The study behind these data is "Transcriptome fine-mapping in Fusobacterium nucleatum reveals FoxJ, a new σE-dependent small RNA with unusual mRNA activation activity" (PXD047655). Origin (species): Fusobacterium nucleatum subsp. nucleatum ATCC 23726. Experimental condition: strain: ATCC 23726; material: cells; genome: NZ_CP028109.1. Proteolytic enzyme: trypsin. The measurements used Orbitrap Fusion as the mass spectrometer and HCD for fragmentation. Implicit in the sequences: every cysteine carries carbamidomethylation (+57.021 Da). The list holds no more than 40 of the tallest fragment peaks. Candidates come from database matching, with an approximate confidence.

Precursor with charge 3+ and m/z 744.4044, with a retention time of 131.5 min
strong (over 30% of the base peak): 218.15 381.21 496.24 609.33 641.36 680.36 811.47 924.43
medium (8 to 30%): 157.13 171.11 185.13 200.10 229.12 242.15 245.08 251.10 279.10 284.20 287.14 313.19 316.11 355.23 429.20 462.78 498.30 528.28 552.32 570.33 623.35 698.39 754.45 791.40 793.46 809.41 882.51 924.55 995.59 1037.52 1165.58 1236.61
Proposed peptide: IGIASQALGIAAGALDEAIN(+0.98)YAK
Match confidence: 99%
Molecular formula: C99H163N25O33
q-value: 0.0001
Source protein: Acyl-CoA dehydrogenase, C-terminal domain protein (bcd2, D5RDU9)
Taxon: Fusobacterium nucleatum
Neutral mass: 2230.191 Da
Order taken from the database: I1-G2, S5-Q6, G13-A14, A22-K23
Peak annotations:
218.15,y2
381.21,y3
496.24,y4
609.33,y5
680.36,y6
809.41,y7
924.43,y8
1037.52,y9
1165.58,y11
1236.61,y12
171.11,b2
284.20,b3
355.23,b4
570.33,b6
641.36,b7
754.45,b8
811.47,b9
924.55,b10
995.59,b11
791.40,y7-18
552.32,b6-18
623.35,b7-18
793.46,b9-18
157.13,int(IA-28)
185.13,int(IA)
200.10,int(QA)
229.12,int(LD)
242.15,int(GIA)
245.08,int(DE)
251.10,int(N(+0.98)Y-28)
279.10,int(N(+0.98)Y)
287.14,int(ASQ)
313.19,int(QAL)
316.11,int(DEA)
429.20,int(ALDE)